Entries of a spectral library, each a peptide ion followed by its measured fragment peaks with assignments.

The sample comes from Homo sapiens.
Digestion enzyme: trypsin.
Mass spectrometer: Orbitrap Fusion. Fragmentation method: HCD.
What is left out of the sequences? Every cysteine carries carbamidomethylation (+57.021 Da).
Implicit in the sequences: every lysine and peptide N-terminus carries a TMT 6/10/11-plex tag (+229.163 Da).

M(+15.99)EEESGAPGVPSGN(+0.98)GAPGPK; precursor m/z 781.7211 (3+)
155.0811	30	int(PG)
185.0916	6	int(PS)
224.1024	5	int(PSG-H2O)
226.1543	17	?
226.2704	14	?
230.1693	22	whole tag
242.1126	6	int(PSG)
254.1491	7	int(PGV)
314.2042	19	y4²⁺
357.1392	9	int(PSGN(+0.98))
376.2749	7	y1
414.1607	5	int(PSGN(+0.98)G)
457.2022	11	?
467.1884	5	?
473.3286	26	y2
485.1968	11	int(PSGN(+0.98)GA)
530.3490	19	y3
556.3029	7	y10²⁺
627.4009	100	y4
635.2852	5	b3
698.4418	9	y5
700.3337	5	b4-CH4SO
750.4147	14	?
755.4590	26	y6
844.3846	15	b6-CH4SO
870.4850	5	y7
887.4291	14	?
908.3853	19	b6
915.4254	28	b7-CH4SO
951.4330	9	a7
979.4220	35	b7
1014.5404	6	y9
1069.4917	20	b9-CH4SO
1111.5900	25	y10
1133.5040	13	b9
1134.4912	6	?
1140.5597	8	?
1168.5703	10	b10-CH4SO
1204.5509	5	?
1232.5713	7	b10
ID confidence: 0.99

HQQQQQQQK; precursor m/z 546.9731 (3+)
174.1213	11	?
175.1189	13	?
192.6315	18	?
195.0770	16	?
212.1023	18	?
226.2638	70	?
229.1291	12	int(QQ-CO)
230.1690	98	whole tag
239.1146	18	?
240.0979	44	?
248.1481	28	b2²⁺
256.6614	31	?
257.1250	28	int(QQ)
298.1802	25	?
303.6659	14	b3-NH3²⁺
312.1750	52	b3²⁺
320.6916	15	?
339.2330	20	a1
367.1724	14	?
367.2274	100	b1
367.6904	26	b4-NH3²⁺
376.2073	52	b4²⁺
376.2756	77	y1
384.7203	21	?
440.2363	20	b5²⁺
459.2419	15	?
487.3081	25	y2-NH3
495.2878	77	b2
504.3336	80	y2
512.3116	18	?
515.2752	30	?
518.2850	13	?
615.3678	23	y3-NH3
623.3456	48	b3
632.3934	32	y3
743.4265	22	y4-NH3
751.4111	29	b4
760.4458	13	y4
761.4380	12	?
879.4520	20	b5
ID confidence: 0.99